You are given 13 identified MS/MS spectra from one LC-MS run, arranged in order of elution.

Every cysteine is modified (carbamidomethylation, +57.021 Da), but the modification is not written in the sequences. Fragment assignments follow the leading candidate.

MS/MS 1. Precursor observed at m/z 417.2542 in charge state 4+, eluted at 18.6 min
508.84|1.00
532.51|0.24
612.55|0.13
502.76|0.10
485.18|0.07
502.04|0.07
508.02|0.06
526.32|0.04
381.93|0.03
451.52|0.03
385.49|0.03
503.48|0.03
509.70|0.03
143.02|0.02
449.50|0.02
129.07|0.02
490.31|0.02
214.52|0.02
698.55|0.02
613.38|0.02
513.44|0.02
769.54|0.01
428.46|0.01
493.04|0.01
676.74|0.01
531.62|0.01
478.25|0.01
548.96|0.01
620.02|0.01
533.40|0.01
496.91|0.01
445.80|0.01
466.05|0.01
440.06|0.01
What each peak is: y16+++ at 508.84; y17+++ at 532.51; y13++ at 612.55; y16-H2O+++ at 502.76; y14+++ at 451.52; b2+ at 143.02; y1-H2O+ at 129.07
Likeliest peptide: AAATKPAASKAAAKPLAK
Probability: 99%
Modified residues: none
Matched intensity: 71%
Species: Pseudomonas putida
Precursor neutral mass: 1664.988 Da

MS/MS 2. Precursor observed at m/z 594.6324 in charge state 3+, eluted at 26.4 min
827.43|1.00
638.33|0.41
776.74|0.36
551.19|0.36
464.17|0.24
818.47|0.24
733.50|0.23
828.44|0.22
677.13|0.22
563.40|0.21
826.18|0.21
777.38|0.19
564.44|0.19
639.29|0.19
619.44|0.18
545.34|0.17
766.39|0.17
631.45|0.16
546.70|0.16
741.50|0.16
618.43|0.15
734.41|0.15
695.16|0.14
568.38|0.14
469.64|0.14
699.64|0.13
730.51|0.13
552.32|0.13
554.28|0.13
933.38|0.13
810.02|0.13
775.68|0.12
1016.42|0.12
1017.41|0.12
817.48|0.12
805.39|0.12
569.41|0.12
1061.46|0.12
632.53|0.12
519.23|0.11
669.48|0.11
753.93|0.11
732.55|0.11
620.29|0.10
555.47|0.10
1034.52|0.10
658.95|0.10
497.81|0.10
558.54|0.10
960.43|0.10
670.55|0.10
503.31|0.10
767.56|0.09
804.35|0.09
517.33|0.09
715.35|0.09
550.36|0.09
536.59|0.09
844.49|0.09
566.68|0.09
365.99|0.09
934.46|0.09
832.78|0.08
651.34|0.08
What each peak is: y16++ at 827.43; y6+ at 638.33; y15++ at 776.74; y5+ at 551.19; y4+ at 464.17; y13++ at 677.13; y6+ isotope at 639.29; y12++ at 619.44; b5+ at 545.34; y7+ at 766.39; y14++ at 741.50; y9++ at 469.64; y5+ isotope at 552.32; b10+ at 1016.42; y7+ isotope at 767.56; b16++ at 804.35; b7+ at 715.35; b8+ at 844.49
Likeliest peptide: KTAEDVAETAKSSTTSR
Probability: 99%
Modified residues: none
Matched intensity: 42%
Species: Pseudomonas putida
Precursor neutral mass: 1780.875 Da

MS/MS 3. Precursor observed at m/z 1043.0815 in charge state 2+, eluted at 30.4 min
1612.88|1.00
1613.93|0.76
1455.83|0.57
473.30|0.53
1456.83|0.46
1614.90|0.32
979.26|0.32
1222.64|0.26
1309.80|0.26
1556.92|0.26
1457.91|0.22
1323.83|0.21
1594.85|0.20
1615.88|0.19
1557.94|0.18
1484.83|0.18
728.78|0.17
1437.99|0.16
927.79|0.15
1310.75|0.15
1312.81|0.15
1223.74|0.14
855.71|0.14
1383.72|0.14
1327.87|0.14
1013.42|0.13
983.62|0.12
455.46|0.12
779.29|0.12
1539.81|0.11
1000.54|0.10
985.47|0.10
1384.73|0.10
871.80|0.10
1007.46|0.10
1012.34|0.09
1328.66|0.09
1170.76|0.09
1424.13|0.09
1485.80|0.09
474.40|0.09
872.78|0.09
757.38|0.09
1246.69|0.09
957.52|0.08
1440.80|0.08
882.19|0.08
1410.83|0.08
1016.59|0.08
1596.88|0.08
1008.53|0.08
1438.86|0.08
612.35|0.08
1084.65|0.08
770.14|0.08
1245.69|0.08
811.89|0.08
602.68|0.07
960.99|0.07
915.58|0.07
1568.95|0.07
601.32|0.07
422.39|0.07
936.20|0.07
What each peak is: b17+ at 1612.88; b17+ isotope at 1613.93; y15+ at 1455.83; y5+ at 473.30; y15+ isotope at 1456.83; y16+ at 1556.92; b17-H2O+ at 1594.85; y16+ isotope at 1557.94; b16+ at 1484.83; b14+ at 1312.81; b18++ at 855.71; b15+ at 1383.72; b15+ isotope at 1384.73; b12+ at 1170.76; b16+ isotope at 1485.80; y5+ isotope at 474.40; b7-H2O+ at 612.35; y16-H2O++ at 770.14; y13+ at 1245.69; y10+ at 915.58; y6+ at 601.32; y20++ at 936.20
Likeliest peptide: LTGASVTPISSRAAATKPAASK
Probability: 99%
Modified residues: none
Matched intensity: 50%
Species: Pseudomonas putida
Precursor neutral mass: 2084.148 Da

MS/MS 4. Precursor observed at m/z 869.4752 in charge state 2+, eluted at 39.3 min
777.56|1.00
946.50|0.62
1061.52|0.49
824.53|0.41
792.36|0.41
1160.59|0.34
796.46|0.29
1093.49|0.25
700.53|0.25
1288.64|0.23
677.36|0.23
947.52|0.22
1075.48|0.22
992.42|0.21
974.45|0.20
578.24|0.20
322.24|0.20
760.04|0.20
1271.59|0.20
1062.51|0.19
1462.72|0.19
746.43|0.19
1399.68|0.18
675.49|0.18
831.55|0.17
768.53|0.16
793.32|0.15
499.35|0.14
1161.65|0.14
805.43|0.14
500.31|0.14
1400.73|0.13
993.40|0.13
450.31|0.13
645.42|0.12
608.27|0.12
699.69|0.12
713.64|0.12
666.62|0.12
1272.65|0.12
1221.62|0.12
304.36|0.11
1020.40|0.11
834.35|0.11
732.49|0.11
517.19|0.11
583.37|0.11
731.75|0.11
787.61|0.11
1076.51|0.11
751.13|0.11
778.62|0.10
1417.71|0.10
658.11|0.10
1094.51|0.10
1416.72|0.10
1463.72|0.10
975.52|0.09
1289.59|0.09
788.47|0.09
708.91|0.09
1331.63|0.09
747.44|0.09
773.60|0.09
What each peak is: y13++ at 777.56; y8+ at 946.50; y9+ at 1061.52; b7+ at 792.36; y10+ at 1160.59; b10+ at 1093.49; y11+ at 1288.64; b6+ at 677.36; y8+ isotope at 947.52; b10-H2O+ at 1075.48; b9+ at 992.42; b9-H2O+ at 974.45; b5+ at 578.24; b3+ at 322.24; y11-NH3+ at 1271.59; y9+ isotope at 1062.51; b13+ at 1462.72; y6+ at 746.43; y12-NH3+ at 1399.68; b12++ at 675.49; b7+ isotope at 793.32; y10+ isotope at 1161.65; y12-NH3+ isotope at 1400.73; b9+ isotope at 993.40; b4+ at 450.31; y5+ at 645.42; y11-NH3+ isotope at 1272.65; b11+ at 1221.62; y4+ at 517.19; y12+ isotope at 1417.71; b10+ isotope at 1094.51; y12+ at 1416.72; b13+ isotope at 1463.72; b9-H2O+ isotope at 975.52; y11+ isotope at 1289.59; y12++ at 708.91; b12-H2O+ at 1331.63; y6+ isotope at 747.44
Likeliest peptide: ALHQQVDSLTKQIEK
Probability: 99%
Modified residues: none
Matched intensity: 68%
Species: Pseudomonas putida
Precursor neutral mass: 1736.936 Da

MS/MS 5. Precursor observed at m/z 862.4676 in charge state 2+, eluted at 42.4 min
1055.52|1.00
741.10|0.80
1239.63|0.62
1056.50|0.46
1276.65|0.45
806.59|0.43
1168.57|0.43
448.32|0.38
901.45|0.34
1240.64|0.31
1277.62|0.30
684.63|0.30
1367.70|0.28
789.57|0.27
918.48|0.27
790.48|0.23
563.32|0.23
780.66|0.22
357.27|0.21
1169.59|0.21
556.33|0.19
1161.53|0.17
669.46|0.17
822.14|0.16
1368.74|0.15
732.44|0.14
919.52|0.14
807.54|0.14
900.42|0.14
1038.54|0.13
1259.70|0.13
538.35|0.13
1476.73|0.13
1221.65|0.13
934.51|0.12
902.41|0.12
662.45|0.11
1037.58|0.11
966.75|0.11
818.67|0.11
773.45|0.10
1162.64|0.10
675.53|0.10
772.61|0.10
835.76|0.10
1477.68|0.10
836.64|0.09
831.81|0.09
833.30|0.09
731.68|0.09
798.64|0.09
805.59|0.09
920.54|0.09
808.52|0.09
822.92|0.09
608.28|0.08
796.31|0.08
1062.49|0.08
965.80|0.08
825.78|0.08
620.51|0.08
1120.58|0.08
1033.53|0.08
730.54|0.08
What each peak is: y9+ at 1055.52; y13++ at 741.10; y11+ at 1239.63; y9+ isotope at 1056.50; b11+ at 1276.65; b7+ at 806.59; y10+ at 1168.57; y4+ at 448.32; y8-NH3+ at 901.45; y11+ isotope at 1240.64; b11+ isotope at 1277.62; y12++ at 684.63; y12+ at 1367.70; b14++ or b7-NH3+ at 789.57; y8+ at 918.48; y7+ at 790.48; y5+ at 563.32; b3+ at 357.27; y10+ isotope at 1169.59; b5+ at 556.33; b10+ at 1161.53; b6+ at 669.46; y12+ isotope at 1368.74; y8+ isotope at 919.52; b7+ isotope at 807.54; y9-NH3+ at 1038.54; b11-NH3+ at 1259.70; b5-H2O+ at 538.35; b13+ at 1476.73; y11-H2O+ at 1221.65; b8+ at 934.51; y8-NH3+ isotope at 902.41; y6+ at 662.45; y9-H2O+ at 1037.58; y7-NH3+ at 773.45; b10+ isotope at 1162.64; b13+ isotope at 1477.68; y14++ at 805.59; b9+ at 1062.49; y11++ at 620.51
Likeliest peptide: NEIKALHQQVDSLTK
Probability: 99%
Modified residues: none
Matched intensity: 81%
Species: Pseudomonas putida
Precursor neutral mass: 1722.921 Da

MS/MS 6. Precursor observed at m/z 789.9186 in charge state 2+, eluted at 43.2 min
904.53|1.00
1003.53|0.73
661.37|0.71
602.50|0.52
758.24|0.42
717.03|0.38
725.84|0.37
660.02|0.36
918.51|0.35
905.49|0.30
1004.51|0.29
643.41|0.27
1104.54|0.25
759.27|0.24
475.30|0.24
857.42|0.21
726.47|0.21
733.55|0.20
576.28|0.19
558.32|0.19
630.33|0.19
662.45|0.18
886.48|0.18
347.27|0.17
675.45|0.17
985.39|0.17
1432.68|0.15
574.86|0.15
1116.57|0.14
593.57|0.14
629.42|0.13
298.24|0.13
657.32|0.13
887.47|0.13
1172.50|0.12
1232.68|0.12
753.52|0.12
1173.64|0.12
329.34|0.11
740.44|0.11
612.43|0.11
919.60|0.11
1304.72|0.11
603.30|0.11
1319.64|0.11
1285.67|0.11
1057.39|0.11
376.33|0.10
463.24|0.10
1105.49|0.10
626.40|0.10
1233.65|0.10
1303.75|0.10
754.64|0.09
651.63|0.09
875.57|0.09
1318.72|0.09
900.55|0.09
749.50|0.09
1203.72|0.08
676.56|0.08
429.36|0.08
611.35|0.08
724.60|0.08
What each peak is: y8+ at 904.53; y9+ at 1003.53; y6+ at 661.37; y11++ at 602.50; b13++ at 717.03; y12++ at 660.02; b8+ at 918.51; y8+ isotope at 905.49; y9+ isotope at 1004.51; b10+ at 1104.54; y4+ at 475.30; y13++ at 733.55; b5+ at 576.28; b5-H2O+ at 558.32; y6+ isotope at 662.45; y8-H2O+ at 886.48; y3+ at 347.27; b6+ at 675.45; b13+ at 1432.68; y10+ at 1116.57; b6-H2O+ at 657.32; b11+ at 1232.68; b8+ isotope at 919.60; b12-H2O+ at 1285.67; b3+ at 376.33; b4+ at 463.24; b10+ isotope at 1105.49; b11+ isotope at 1233.65; b12+ at 1303.75; y12+ at 1318.72; b8-H2O+ at 900.55; y11+ at 1203.72; b6+ isotope at 676.56; y13-H2O++ at 724.60
Likeliest peptide: LFDSLVKDGEKAEK
Probability: 99%
Modified residues: none
Matched intensity: 64%
Species: Pseudomonas putida
Precursor neutral mass: 1577.823 Da

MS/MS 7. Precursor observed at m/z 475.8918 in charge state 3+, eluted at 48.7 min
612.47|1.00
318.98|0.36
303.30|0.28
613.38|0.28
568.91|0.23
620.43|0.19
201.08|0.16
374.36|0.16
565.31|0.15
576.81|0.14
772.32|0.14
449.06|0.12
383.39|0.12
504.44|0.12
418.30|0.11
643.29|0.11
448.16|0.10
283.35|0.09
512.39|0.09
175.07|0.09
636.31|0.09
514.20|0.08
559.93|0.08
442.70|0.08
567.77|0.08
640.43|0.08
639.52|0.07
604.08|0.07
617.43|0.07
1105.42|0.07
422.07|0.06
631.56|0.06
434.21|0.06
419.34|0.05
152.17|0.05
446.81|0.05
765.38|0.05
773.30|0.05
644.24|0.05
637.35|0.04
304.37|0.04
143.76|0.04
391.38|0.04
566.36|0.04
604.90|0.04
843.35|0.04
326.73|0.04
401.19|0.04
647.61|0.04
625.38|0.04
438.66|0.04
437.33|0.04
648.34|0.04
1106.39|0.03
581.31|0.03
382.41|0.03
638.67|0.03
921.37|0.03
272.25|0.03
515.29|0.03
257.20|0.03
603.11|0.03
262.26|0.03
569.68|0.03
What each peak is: b6++ at 303.30; b11-H2O++ at 568.91; y3++ at 201.08; y9++ or b10-H2O++ at 504.44; b9-H2O++ or b9-NH3++ at 448.16; y1+ at 175.07; y4+ at 514.20; y8++ at 446.81; y2+ at 272.25; y4+ isotope at 515.29
Likeliest peptide: VFGDDASGYLEPR
Probability: 90%
Modified residues: none
Matched intensity: 19%
Species: Pseudomonas putida
Precursor neutral mass: 1424.654 Da

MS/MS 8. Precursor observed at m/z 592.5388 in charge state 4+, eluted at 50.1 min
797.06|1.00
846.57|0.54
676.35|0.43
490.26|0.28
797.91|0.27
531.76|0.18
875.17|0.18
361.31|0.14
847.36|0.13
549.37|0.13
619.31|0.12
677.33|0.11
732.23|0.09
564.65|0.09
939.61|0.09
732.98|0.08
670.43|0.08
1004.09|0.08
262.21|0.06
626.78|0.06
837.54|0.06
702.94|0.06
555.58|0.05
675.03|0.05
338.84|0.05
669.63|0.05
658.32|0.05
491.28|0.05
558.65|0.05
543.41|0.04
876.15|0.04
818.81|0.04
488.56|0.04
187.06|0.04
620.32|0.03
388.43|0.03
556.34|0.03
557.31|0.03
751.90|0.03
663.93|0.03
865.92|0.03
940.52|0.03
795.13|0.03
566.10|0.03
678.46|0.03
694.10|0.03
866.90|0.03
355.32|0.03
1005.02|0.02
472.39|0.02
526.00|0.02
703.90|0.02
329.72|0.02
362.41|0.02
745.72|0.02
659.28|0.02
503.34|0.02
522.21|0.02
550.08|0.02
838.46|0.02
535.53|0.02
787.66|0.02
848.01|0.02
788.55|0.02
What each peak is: b14++ at 797.06; b15++ at 846.57; y6+ at 676.35; y4+ at 490.26; b14+++ at 531.76; b16++ at 875.17; y3+ at 361.31; y5+ at 619.31; y6+ isotope at 677.33; b13++ at 732.23; b15+++ at 564.65; b17++ at 939.61; b18++ at 1004.09; y2+ at 262.21; b12++ at 675.03; y6-H2O+ at 658.32; y4+ isotope at 491.28; y5+ isotope at 620.32; y3+ isotope at 362.41
Likeliest peptide: IDKELDAANHQLDEVGEEVSR
Probability: 90%
Modified residues: none
Matched intensity: 65%
Species: Pseudomonas putida
Precursor neutral mass: 2366.126 Da

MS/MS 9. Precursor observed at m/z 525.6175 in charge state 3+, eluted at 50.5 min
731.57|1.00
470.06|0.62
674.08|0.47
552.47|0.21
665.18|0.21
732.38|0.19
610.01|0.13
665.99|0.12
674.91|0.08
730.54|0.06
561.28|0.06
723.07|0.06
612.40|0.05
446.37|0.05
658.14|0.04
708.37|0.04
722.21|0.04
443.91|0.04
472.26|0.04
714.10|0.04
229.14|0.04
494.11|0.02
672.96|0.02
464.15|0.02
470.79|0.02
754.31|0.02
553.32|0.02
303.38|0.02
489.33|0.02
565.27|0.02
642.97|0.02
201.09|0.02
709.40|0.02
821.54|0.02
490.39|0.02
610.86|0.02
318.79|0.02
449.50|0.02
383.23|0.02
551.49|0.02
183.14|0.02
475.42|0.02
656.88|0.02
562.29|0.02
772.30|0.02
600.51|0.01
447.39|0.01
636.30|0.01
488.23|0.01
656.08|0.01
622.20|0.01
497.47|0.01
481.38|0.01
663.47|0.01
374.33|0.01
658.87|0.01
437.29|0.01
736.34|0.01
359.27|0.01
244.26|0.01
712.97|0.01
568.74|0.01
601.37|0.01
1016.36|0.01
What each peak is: y13++ at 731.57; y12++ at 674.08; y10++ at 552.47; b12++ or y12-H2O++ at 665.18; y11++ at 610.01; y5+ at 561.28; y4+ at 446.37; y6+ at 708.37; b4+ at 472.26; b2+ at 229.14; b7+ at 754.31; b10++ at 565.27; y6+ isotope at 709.40; y5+ isotope at 562.29; y4+ isotope at 447.39
Likeliest peptide: IDQDGPKLFDSLVK
Probability: 99%
Modified residues: none
Matched intensity: 55%
Species: Pseudomonas putida
Precursor neutral mass: 1573.831 Da

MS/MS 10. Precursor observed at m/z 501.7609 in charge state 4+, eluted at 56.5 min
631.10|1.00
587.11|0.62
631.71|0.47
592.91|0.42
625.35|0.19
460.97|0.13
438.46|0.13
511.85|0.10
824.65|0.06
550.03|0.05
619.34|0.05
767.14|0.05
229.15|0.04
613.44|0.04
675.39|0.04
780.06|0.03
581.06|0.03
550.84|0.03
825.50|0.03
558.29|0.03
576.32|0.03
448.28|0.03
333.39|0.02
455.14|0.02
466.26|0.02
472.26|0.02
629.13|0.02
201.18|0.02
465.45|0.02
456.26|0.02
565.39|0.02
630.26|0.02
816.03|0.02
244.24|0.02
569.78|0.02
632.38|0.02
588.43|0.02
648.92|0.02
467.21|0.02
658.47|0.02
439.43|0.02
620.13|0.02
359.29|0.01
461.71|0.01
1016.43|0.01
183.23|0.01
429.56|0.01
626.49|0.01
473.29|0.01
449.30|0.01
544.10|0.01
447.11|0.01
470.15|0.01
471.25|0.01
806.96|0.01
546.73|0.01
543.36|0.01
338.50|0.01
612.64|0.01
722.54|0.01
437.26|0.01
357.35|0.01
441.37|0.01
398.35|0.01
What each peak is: y17+++ at 631.10; y16+++ at 592.91; y8++ at 438.46; y14+++ at 511.85; y15++ at 824.65; y15+++ at 550.03; y14++ at 767.14; b2+ at 229.15; y6+ at 675.39; y5-H2O+ at 558.29; y5+ at 576.32; y4+ at 448.28; b4-NH3+ at 455.14; b4+ at 472.26; a2+ at 201.18
Likeliest peptide: IDQDGPKLFDSLVKDGEK
Probability: 99%
Modified residues: none
Matched intensity: 48%
Species: Pseudomonas putida
Precursor neutral mass: 2003.014 Da

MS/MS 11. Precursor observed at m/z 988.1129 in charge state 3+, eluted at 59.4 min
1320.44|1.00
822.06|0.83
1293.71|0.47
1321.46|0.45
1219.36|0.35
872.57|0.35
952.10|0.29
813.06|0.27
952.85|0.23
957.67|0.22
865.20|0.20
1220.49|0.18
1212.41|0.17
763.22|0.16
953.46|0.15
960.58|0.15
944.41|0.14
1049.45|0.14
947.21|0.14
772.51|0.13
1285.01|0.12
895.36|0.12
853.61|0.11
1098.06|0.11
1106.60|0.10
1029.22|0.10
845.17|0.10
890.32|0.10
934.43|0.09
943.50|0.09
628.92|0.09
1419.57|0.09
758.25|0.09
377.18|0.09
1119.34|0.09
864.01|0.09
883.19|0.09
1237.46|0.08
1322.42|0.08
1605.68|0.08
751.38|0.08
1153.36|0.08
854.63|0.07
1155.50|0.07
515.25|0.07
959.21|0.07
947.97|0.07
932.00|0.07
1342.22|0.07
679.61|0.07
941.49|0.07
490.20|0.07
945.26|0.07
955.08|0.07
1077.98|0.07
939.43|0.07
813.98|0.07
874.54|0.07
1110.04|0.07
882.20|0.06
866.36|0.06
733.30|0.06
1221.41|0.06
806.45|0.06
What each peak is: y13+ at 1320.44; b14++ at 822.06; y24++ or b24++ at 1293.71; y13+ isotope at 1321.46; y12+ at 1219.36; b15++ at 872.57; b14-H2O++ or b7-NH3+ at 813.06; y8+ at 865.20; y12+ isotope at 1220.49; b23++ at 1212.41; b13-H2O++ at 763.22; b19++ at 1049.45; b13++ at 772.51; b21++ at 1106.60; b9+ at 1029.22; b11++ at 628.92; y14+ at 1419.57; y3+ or b3+ at 377.18; b8-H2O+ at 883.19; y23++ at 1237.46; y15+ at 1605.68; y6+ at 751.38; b9++ at 515.25; b4+ at 490.20; b20++ at 1077.98; y8+ isotope at 866.36; b6+ at 733.30
Likeliest peptide: TCDIKDPAQNITWVTPEGAGGPNYPNM[+15.9949]
Probability: 95%
Modified residues: oxidation on M27
Matched intensity: 61%
Species: Pseudomonas putida
Precursor neutral mass: 2961.317 Da

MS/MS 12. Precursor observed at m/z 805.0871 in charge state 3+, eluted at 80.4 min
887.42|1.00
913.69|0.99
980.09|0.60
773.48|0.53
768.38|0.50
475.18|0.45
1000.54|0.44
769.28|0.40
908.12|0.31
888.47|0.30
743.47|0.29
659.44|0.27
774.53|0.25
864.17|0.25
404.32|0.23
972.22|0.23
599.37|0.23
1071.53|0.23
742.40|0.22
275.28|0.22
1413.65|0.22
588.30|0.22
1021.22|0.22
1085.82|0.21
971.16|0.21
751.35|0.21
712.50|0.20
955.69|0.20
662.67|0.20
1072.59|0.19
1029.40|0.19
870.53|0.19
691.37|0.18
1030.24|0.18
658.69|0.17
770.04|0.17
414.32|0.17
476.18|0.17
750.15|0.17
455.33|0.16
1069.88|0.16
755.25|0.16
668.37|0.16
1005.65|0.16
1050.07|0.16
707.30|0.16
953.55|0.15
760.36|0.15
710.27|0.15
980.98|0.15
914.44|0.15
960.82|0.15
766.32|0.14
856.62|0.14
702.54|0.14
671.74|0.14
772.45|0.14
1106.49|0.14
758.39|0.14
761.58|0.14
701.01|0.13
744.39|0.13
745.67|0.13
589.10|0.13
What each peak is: y9+ at 887.42; b18++ at 913.69; y20++ at 980.09; y8+ at 773.48; y5+ at 475.18; y10+ at 1000.54; y18++ at 908.12; y9+ isotope at 888.47; y7+ at 659.44; y8+ isotope at 774.53; y4+ at 404.32; b6+ at 599.37; y11+ at 1071.53; y3+ at 275.28; b14+ at 1413.65; y6+ at 588.30; y11+ isotope at 1072.59; y21++ at 1029.40; y5+ isotope at 476.18; b4+ at 455.33; b7-H2O+ at 668.37; b20++ at 1005.65; b14++ at 707.30; b10-H2O+ at 953.55; b13++ at 671.74
Likeliest peptide: IELVGSSPTSIEEAINNALAEAGK
Probability: 99%
Modified residues: none
Matched intensity: 52%
Species: Pseudomonas putida
Precursor neutral mass: 2412.239 Da

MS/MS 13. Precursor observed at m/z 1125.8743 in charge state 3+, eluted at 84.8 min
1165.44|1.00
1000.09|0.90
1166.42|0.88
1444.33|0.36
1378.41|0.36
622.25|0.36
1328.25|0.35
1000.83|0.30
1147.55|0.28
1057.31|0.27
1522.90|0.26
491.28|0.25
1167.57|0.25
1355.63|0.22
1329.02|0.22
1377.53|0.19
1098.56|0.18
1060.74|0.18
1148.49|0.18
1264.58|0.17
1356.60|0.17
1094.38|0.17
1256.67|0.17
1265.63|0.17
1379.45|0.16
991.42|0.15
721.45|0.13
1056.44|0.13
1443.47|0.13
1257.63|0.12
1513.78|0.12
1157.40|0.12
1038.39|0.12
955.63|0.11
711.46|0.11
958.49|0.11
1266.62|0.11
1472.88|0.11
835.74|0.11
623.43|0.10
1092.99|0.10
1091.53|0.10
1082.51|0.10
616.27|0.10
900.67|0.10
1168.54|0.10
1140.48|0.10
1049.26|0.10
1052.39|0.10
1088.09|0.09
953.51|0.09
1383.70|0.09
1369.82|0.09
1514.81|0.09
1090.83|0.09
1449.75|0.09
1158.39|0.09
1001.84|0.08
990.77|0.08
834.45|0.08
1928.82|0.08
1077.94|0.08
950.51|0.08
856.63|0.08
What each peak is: y11+ at 1165.44; b20++ at 1000.09; y11+ isotope at 1166.42; y6+ at 622.25; b26++ at 1328.25; y11-H2O+ at 1147.55; y5+ at 491.28; b14+ at 1355.63; y13+ or b27++ at 1377.53; y20++ at 1060.74; y12+ at 1264.58; b14+ isotope at 1356.60; b13+ at 1256.67; y12+ isotope at 1265.63; y7+ at 721.45; b21++ at 1056.44; b28++ at 1443.47; b13+ isotope at 1257.63; b12+ at 1157.40; b19-H2O++ at 955.63; b10+ at 958.49; b17++ at 835.74; y6+ isotope at 623.43; y10-NH3+ at 1091.53; b7+ at 616.27; b18++ at 900.67; b12-NH3+ at 1140.48; y18++ at 953.51; b12+ isotope at 1158.39; y8+ at 834.45
Likeliest peptide: ASGADDVLDNAQVVDSLEQALVGCNLVMGTSAR
Probability: 90%
Modified residues: only the fixed ones
Matched intensity: 59%
Species: Pseudomonas putida
Precursor neutral mass: 3374.601 Da

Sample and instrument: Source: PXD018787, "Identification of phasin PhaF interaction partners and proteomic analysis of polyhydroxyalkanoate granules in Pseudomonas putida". In terms of species, the sample is from Pseudomonas putida KT2440. Pull-down eluates or isolated PHA granules run briefly on SDS-PAGE, two gel slices trypsin-digested; nanoLC on Acclaim PepMap C18 (110 min gradient), LTQ-Orbitrap Velos positive mode, top-15 CID. Sample conditions: strain: KT2440; material: soluble cell lysate, Ni-Sepharose eluate; treatment: His6-PhaF bait pull-down; medium: M63 nitrogen-limited minimal medium with 15 mM sodium octanoate; time: 24 hours; extract: Ni-Sepharose affinity elution. Protease for the digest: trypsin. The fragmentation method was CID, and the measurements were made on LTQ Orbitrap Velos. The fragment scans are low resolution (about ±0.5 m/z).